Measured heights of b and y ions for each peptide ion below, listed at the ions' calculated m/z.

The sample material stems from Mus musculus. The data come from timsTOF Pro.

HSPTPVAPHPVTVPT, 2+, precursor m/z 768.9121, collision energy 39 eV
316.187 -- 90 <y(3)>
423.199 -- 87 <b(4)>
520.251 -- 38 <b(5)>
613.356 -- 60 <y(6)>
619.320 -- 100 <b(6)>
690.357 -- 55 <b(7)>
787.410 -- 49 <b(8)>
847.467 -- 63 <y(8)>
918.504 -- 85 <y(9)>
924.469 -- 64 <b(9)>

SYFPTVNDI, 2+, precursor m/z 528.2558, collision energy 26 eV
361.172 -- 69 <y(3)>
398.171 -- 59 <b(3)>
460.240 -- 51 <y(4)>
495.224 -- 34 <b(4)>
561.288 -- 7 <y(5)>
596.271 -- 16 <b(5)>
658.341 -- 100 <y(6)>
695.340 -- 44 <b(6)>
805.409 -- 64 <y(7)>
809.383 -- 27 <b(7)>
924.410 -- 30 <b(8)>

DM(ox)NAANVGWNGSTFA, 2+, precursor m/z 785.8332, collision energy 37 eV
338.171 -- 56 <y(3)>
377.113 -- 73 <b(3)>
448.150 -- 83 <b(4)>
482.225 -- 91 <y(5)>
519.187 -- 72 <b(5)>
596.267 -- 44 <y(6)>
633.230 -- 73 <b(6)>
732.298 -- 57 <b(7)>
782.347 -- 63 <y(7)>
789.320 -- 52 <b(8)>
839.368 -- 100 <y(8)>
975.399 -- 56 <b(9)>
1052.480 -- 64 <y(10)>

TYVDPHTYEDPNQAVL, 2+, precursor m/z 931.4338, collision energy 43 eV
364.187 -- 100 <b(3)>
430.266 -- 67 <y(4)>
479.214 -- 56 <b(4)>
576.266 -- 37 <b(5)>
641.362 -- 91 <y(6)>
713.325 -- 73 <b(6)>
814.373 -- 27 <b(7)>
977.436 -- 60 <b(8)>

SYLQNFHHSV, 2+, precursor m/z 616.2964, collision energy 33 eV
342.177 -- 79 <y(3)>
364.187 -- 56 <b(3)>
479.236 -- 81 <y(4)>
492.245 -- 35 <b(4)>
606.288 -- 23 <b(5)>
626.305 -- 65 <y(5)>
740.347 -- 100 <y(6)>
753.357 -- 29 <b(6)>
868.406 -- 91 <y(7)>
890.416 -- 18 <b(7)>
981.490 -- 35 <y(8)>
1027.474 -- 6 <b(8)>

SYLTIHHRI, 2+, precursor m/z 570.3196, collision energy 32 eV
364.187 -- 33 <b(3)>
425.262 -- 64 <y(3)>
465.234 -- 30 <b(4)>
562.321 -- 69 <y(4)>
578.318 -- 15 <b(5)>
675.405 -- 34 <y(5)>
715.377 -- 28 <b(6)>
776.453 -- 100 <y(6)>
852.436 -- 9 <b(7)>
889.537 -- 35 <y(7)>

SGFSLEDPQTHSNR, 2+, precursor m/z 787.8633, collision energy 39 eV
376.194 -- 99 <y(3)>
379.161 -- 72 <b(4)>
492.245 -- 49 <b(5)>
513.253 -- 50 <y(4)>
614.300 -- 52 <y(5)>
621.288 -- 46 <b(6)>
736.315 -- 83 <b(7)>
742.359 -- 72 <y(6)>
839.412 -- 100 <y(7)>
954.439 -- 49 <y(8)>
961.426 -- 46 <b(9)>
1083.481 -- 50 <y(9)>

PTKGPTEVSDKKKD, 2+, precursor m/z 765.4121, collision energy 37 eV
327.203 -- 86 <b(3)>
384.224 -- 66 <b(4)>
390.235 -- 54 <y(3)>
518.330 -- 100 <y(4)>
582.325 -- 48 <b(6)>
633.357 -- 11 <y(5)>
711.367 -- 58 <b(7)>
720.389 -- 84 <y(6)>
948.500 -- 31 <y(8)>
1012.495 -- 64 <b(10)>

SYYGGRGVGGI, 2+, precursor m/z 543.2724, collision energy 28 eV
414.166 -- 19 <b(3)>
471.187 -- 20 <b(4)>
528.209 -- 26 <b(5)>
558.336 -- 15 <y(6)>
615.357 -- 16 <y(7)>
672.379 -- 100 <y(8)>
835.442 -- 90 <y(9)>
840.400 -- 29 <b(8)>
897.421 -- 10 <b(9)>
954.443 -- 14 <b(10)>